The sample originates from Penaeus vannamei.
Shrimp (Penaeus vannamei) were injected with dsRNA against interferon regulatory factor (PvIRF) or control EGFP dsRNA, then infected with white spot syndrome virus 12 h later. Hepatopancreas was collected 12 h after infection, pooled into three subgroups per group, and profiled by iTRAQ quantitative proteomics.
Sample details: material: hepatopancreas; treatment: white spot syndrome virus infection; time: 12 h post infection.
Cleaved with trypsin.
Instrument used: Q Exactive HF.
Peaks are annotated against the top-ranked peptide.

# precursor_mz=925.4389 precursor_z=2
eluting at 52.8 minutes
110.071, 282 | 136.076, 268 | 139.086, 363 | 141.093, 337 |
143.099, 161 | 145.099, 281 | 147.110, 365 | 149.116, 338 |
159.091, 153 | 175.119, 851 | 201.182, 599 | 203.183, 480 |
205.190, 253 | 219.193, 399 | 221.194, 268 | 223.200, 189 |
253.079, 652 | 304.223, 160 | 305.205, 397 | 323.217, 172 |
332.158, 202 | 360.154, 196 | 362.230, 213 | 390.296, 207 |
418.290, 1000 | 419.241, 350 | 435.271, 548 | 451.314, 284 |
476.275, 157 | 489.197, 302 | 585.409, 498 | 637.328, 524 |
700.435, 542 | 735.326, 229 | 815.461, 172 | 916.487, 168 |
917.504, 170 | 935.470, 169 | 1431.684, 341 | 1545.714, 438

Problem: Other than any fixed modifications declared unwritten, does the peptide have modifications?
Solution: Yes. Modification entry: an iTRAQ 8-plex tag on the N-terminus and carbamidomethylation on C3.

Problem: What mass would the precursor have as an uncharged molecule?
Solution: It comes to 1848.863 Da, via (m/z − 1.00728) × 2.

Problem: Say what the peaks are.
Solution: y1 (175.119), y3 (435.271), y5 (637.328), b1 (362.230), b2 (476.275), b5 (935.470), y6-NH3 (735.326), imm. Y (136.076), imm. W (159.091)

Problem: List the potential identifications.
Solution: (itraq8)-GNC(cam)WLYDSDIFR [99%]

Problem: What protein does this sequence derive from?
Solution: Solute carrier organic anion transporter family member (C7M84_023254, A0A3R7MQX4), residues 810 to 821; number of other genes with the same peptide: 1.